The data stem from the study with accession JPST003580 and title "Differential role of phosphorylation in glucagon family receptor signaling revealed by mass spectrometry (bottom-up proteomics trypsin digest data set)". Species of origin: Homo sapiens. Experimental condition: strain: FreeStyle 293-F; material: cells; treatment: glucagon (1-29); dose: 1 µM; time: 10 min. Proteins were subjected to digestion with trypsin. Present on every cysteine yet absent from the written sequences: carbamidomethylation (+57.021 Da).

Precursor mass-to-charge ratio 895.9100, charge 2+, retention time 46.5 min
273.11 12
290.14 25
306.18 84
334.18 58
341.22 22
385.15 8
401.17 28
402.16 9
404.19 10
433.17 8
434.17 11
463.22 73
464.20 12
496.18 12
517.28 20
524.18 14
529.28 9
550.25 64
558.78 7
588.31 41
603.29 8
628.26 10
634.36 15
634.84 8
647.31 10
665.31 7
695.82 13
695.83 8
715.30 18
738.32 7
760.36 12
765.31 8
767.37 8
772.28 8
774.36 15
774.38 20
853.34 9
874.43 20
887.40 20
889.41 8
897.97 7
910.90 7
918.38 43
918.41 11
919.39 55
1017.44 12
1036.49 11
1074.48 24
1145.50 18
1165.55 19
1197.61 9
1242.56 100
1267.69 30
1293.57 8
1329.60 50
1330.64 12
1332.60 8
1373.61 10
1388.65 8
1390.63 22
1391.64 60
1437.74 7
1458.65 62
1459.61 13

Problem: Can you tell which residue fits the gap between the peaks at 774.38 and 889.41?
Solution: Difference 115.03, in line with aspartate (D) (residue mass 115.03).

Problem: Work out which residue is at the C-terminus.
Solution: Arginine, written R.

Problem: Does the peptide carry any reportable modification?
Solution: No, none.

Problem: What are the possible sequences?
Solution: {"ASNQPEQFDWAINDR": "99%"}

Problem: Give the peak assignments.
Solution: 290.14 = y2, 401.17 = b4, 404.19 = y3, 517.28 = y4, 588.31 = y5, 695.82 = y11^2+, 774.38 = y6, 887.40 = parent-NH3^2+, 889.41 = y7, 1017.44 = b9, 1036.49 = y8, 1293.57 = y10, 1373.61 = y11-NH3, 1390.63 = y11

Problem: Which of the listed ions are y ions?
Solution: y2, y3, y4, y5, y6, y7, y8, y10 and y11.